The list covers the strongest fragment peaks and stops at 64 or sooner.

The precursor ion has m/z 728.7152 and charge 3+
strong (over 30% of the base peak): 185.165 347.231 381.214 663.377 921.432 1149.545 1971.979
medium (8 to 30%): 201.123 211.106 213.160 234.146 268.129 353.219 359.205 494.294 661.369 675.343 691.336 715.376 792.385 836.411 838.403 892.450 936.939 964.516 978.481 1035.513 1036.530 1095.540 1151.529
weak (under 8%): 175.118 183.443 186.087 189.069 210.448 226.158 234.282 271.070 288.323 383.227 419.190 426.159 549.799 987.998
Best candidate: LVSTINANYIEKYEENRK 0.90
Modifications: none | Calculated monoisotopic mass: 2183.1222 Da | Cleavages seen: 5 of 17 | From protein: Large ribosomal subunit protein eL8A (RPL82, A0A1D8PF11) | Species: Candida albicans | Measured neutral mass: 2183.124 Da | Stretches of unproven order: L1-V2, S3-T4, I5-I10, E11-K12, E14-K18
Fragment ions: a2 at 185.165, b2 at 213.160, b4-18 at 383.227, y5 at 675.343, y6 at 838.403, y14(2+) at 892.450, y8 at 1095.540, y16 at 1971.979

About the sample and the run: Organism(s): Candida albicans. Experimental condition: strain: T0; genotype: wild type; material: cells; medium: YPD; time: exponential phase (OD 1.0-1.5). Digestion protease: trypsin. The instrument was Q Exactive.